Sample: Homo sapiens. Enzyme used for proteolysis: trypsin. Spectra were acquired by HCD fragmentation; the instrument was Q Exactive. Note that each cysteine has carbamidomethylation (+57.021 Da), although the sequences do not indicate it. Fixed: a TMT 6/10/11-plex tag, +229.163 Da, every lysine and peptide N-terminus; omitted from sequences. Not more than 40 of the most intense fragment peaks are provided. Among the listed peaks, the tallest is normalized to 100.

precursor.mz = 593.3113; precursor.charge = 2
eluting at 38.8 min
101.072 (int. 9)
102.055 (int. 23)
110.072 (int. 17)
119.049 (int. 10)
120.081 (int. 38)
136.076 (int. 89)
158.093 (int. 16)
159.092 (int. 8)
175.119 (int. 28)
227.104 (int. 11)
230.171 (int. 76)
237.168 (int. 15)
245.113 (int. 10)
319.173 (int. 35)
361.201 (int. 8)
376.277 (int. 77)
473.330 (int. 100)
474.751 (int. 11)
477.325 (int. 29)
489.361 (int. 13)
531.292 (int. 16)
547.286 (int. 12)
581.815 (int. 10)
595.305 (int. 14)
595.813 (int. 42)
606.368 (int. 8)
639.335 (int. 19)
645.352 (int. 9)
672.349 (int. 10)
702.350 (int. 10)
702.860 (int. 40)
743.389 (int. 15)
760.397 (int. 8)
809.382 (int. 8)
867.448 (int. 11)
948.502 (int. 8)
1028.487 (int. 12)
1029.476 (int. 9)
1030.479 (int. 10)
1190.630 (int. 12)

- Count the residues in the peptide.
  Length: 8 residues.

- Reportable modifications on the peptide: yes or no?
  No, none to report.

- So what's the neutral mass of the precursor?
  The value is 1184.608 Da, the product of (m/z − 1.00728) and 2.

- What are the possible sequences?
  FFDIDSGR
Estimated confidence: 98%

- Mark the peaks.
  230.171 intact tag; 120.081 F immonium; 319.173 y(3); 175.119 y(1); 639.335 b(3); 158.093 y(1)-NH3; 547.286 y(5); 867.448 b(5); 809.382 y(7)

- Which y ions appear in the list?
  y1, y3, y5 and y7.